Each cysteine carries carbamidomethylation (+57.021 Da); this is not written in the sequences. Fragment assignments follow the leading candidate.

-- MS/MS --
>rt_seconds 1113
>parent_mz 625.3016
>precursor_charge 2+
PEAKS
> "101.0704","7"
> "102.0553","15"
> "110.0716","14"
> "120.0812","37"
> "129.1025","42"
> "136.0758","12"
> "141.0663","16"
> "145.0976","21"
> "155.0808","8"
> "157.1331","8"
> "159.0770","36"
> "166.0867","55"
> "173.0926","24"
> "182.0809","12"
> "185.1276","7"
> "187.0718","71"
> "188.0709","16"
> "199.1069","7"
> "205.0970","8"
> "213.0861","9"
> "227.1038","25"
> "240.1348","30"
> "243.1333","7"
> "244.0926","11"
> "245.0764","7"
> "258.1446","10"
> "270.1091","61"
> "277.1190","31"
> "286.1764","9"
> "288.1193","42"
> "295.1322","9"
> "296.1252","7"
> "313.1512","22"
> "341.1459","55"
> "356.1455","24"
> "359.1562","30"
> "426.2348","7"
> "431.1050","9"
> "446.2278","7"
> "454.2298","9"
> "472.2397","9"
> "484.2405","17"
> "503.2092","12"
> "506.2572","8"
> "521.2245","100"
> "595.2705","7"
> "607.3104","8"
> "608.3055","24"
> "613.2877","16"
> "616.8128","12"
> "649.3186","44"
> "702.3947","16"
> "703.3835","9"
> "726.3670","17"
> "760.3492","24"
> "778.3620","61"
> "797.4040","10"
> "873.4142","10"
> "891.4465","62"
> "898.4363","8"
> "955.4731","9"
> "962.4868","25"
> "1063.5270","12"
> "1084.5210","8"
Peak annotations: 166.0867 [y1 +F]; 295.1322 [y2 +E]; 521.2245 [y4 +PE]; 649.3186 [y5 +K]; 778.3620 [y6 +E]; 891.4465 [y7 +I]; 446.2278 [y7^2]; 962.4868 [y8 +A]; 1063.5270 [y9 +T]; 187.0718 [b2 +GE]; 288.1193 [b3 +T]; 359.1562 [b4 +A]; 472.2397 [b5 +I]; 955.4731 [b9]; 1084.5210 [b10 +E]; 277.1190 [y2-H2O]; 503.2092 [y4-H2O]; 760.3492 [y6-H2O]; 270.1091 [b3-H2O]; 341.1459 [b4-H2O]; 454.2298 [b5-H2O]; 159.0770 [a2]; 145.0976 [TA-CO internal]; 155.0808 [TA-H2O internal]; 157.1331 [AI-CO internal]; 173.0926 [TA internal]; 185.1276 [AI internal]; 199.1069 [PE-CO internal]; 227.1038 [PE internal]; 240.1348 [EK-H2O internal]; 243.1333 [IE internal]; 258.1446 [EK internal]; 286.1764 [TAI internal]; 356.1455 [PEE internal]; 484.2405 [EKPE internal]; 102.0553 [immonium E]; 120.0812 [immonium F]
Possible identities:
1. GETAIEKPEEF (very high, 99%)
Molecular formula: C55H84N12O21 | Theoretical neutral mass: 1248.5874 Da | Mass error: +1.0 ppm | Explained intensity: 75% | Bond coverage: 8 of 10 | Specificity: one end was not made by the enzyme

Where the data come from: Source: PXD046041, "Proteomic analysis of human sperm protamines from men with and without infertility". Sample: Homo sapiens. Sample details: material: sperm; extract: acid-extracted protamines, gel bands of protamine 1 and 2. Peptides were generated by digestion with chymotrypsin. Run on Orbitrap Fusion Lumos.